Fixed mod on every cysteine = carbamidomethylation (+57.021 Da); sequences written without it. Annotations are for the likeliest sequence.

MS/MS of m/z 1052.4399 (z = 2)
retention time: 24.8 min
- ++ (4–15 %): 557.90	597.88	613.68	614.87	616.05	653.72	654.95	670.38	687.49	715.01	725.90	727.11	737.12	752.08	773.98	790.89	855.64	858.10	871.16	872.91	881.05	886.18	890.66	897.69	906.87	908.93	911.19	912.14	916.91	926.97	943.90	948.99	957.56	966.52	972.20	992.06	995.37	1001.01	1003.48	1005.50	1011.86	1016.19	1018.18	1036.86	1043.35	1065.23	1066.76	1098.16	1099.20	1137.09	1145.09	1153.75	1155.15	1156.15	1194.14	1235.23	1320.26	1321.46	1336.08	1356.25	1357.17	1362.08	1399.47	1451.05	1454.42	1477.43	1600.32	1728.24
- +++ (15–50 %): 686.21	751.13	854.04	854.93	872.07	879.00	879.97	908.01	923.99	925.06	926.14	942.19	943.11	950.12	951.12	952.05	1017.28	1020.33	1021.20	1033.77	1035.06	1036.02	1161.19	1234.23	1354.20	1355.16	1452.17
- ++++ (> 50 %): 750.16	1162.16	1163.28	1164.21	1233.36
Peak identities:
* 750.16 = y6
* 879.00 = y7
* 950.12 = y8
* 1065.23 = y9
* 1162.16 = y10
* 1233.36 = y11
* 1362.08 = y12
* 871.16 = b8
* 942.19 = b9
* 1354.20 = b13
* 854.04 = b8-NH3
* 923.99 = b9-H2O
* 1021.20 = b10-H2O
* 1137.09 = b11-NH3
* 925.06 = y16(2+) or b9-NH3
* 1043.35 = p-H2O(2+)
* 751.13 = y6 isotope
* 943.11 = b9 isotope
* 1234.23 = y11 isotope
Likeliest peptide: SPAEENNEAPN[+0.9840]AEPM[+15.9949]ETEK
ID confidence: 0.90
Monoisotopic mass: 2102.8586 Da | Share of listed intensity explained: 38% | Precursor neutral mass: 2102.865 Da | Order not shown by the fragments: S1-N7, P14-K19

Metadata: Proteins were cut into peptides with trypsin. Peptide fragmentation: CID. Expect fragment mass errors of up to 0.5 m/z.